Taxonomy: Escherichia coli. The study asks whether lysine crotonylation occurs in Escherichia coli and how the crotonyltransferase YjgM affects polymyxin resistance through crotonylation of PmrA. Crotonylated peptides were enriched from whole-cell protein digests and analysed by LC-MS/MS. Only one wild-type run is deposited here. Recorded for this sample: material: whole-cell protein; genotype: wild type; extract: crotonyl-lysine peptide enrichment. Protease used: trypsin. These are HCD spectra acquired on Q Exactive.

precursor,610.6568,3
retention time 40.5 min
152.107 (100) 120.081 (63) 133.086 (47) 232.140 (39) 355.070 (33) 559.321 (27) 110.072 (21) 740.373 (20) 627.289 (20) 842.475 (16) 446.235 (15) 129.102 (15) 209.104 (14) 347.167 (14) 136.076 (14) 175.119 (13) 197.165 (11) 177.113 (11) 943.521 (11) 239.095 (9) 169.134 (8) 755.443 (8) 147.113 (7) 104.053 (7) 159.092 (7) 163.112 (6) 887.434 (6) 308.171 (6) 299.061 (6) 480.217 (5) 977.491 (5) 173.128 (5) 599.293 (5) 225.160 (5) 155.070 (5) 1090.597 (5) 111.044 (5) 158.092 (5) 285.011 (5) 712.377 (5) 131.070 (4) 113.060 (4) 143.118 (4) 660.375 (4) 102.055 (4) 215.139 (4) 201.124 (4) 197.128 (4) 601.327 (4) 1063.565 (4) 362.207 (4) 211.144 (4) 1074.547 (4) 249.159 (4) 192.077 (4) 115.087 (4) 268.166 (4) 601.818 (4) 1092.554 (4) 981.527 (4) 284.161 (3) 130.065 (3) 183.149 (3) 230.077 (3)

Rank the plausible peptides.
AHVGDFIFTSK(cr)LVDGR
Confidence: high, 99%
Could also be: none close

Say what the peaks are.
m/z 110.072: immonium H
m/z 120.081: immonium F
m/z 158.092: y1-NH3
m/z 175.119: y1
m/z 209.104: b2
m/z 232.140: y2
m/z 284.161: SK(cr) internal
m/z 308.171: b3
m/z 347.167: y3
m/z 362.207: IFT internal
m/z 446.235: y4
m/z 480.217: b5
m/z 559.321: y5
m/z 599.293: a6
m/z 627.289: b6
m/z 712.377: a7
m/z 740.373: b7
m/z 755.443: y6
m/z 842.475: y7
m/z 887.434: b8
m/z 943.521: y8
m/z 1090.597: y9

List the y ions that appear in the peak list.
y1, y2, y3, y4, y5, y6, y7, y8 and y9.

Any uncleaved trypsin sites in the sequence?
The peptide contains none.